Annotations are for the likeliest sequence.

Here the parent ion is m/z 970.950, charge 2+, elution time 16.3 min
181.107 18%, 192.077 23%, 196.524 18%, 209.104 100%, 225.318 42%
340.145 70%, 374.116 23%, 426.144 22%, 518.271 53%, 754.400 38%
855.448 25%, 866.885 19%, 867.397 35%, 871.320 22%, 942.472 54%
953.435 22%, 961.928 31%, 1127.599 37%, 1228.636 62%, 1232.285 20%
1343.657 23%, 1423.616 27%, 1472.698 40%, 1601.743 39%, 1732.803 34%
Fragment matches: y6 at 518.271 | y8 at 754.400 | y9 at 855.448 | y10 at 942.472 | y12 at 1127.599 | y13 at 1228.636 | y14 at 1343.657 | y15 at 1472.698 | y16 at 1601.743 | y17 at 1732.803 | y17 2+ at 866.885 | b2 at 209.104 | b3 at 340.145 | b8 at 871.320 | b13 at 1423.616 | a2 at 181.107 | p-H2O 2+ at 961.928 | int(EED) at 374.116
Best candidate: AHMEEDTGKSTHVGGATGR
Assignment confidence: 0.99
Chemical formula: C77H125N27O30S
Intensity explained: 80%
Backbone bonds with an ion: 11 of 18
Order taken from the database: A1-H2, H12-V13, G14-R19

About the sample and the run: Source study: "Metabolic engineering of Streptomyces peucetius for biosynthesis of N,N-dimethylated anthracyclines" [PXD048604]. organism=Streptomyces peucetius subsp. caesius. Proteolytic enzyme: trypsin. The instrument was Q Exactive HF, and the fragmentation method was HCD.